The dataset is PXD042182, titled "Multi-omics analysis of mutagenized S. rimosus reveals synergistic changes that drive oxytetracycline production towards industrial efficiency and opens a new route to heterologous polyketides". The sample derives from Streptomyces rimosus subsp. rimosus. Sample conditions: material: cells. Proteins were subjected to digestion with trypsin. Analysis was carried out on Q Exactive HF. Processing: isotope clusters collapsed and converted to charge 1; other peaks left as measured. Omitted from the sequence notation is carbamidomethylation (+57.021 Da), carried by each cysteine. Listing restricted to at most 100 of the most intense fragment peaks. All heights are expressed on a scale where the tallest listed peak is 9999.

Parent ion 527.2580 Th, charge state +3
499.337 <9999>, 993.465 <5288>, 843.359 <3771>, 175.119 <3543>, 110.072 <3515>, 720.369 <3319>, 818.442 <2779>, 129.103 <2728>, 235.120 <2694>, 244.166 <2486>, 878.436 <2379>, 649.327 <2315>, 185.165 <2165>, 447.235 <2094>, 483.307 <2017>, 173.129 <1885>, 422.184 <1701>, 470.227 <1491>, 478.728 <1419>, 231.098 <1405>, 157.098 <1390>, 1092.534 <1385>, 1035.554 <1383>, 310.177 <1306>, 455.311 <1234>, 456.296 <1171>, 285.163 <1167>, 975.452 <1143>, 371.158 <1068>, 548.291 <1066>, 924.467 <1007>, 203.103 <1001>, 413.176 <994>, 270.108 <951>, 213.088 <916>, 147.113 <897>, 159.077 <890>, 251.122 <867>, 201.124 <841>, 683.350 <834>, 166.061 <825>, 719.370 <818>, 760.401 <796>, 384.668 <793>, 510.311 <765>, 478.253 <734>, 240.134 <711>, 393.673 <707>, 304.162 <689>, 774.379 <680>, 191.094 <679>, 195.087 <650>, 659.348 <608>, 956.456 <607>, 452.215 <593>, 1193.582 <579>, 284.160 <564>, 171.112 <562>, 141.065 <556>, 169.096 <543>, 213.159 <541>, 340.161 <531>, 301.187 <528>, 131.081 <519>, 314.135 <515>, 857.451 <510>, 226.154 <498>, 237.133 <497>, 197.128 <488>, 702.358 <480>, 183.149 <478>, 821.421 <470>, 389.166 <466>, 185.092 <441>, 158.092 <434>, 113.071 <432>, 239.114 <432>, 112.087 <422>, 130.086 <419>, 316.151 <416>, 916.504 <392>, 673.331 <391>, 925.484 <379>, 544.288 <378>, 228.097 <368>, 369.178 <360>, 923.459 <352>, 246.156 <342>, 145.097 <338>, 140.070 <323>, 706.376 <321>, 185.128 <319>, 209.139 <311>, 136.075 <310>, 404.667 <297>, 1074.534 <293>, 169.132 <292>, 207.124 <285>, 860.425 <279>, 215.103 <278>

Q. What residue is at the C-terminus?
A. Lysine (K).

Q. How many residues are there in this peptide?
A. 15 residues.

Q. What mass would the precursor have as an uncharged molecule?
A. The calculation (m/z − 1.00728) × 3 returns 1578.752 Da.

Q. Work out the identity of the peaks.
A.
| m/z | ion |
|---|---|
| 110.072 | imm. H |
| 129.103 | a2 |
| 130.086 | y1-NH3 |
| 136.075 | imm. Y |
| 147.113 | y1 |
| 157.098 | b2 |
| 240.134 | b3-H2O |
| 310.177 | y2 |
| 316.151 | TVD internal |
| 340.161 | TTH internal |
| 369.178 | b4-H2O |
| 389.166 | GTET internal |
| 447.235 | y3 |
| 470.227 | b5-H2O |
| 649.327 | y5 |
| 702.358 | y6-H2O |
| 720.369 | y6 |
| 821.421 | y7 |
| 860.425 | y8-H2O |
| 878.436 | y8 |
| 975.452 | y9-H2O |
| 993.465 | y9 |
| 1074.534 | y10-H2O |
| 1092.534 | y10 |
| 1193.582 | y11 |

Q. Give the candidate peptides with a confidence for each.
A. VGTETVDGTATTHYK
Conf.: 99%

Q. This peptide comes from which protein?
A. LppX_LprAFG lipoprotein (SRIMR7_37200, A0ABY3ZDB8), residues 179 to 193.

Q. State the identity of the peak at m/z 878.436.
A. Ion: y8. m/z: 878.436. Corresponds to the last 8 residues (GTATTHYK), charge 1+.

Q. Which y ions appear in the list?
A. y1, y2, y3, y5, y6, y7, y8, y9, y10 and y11.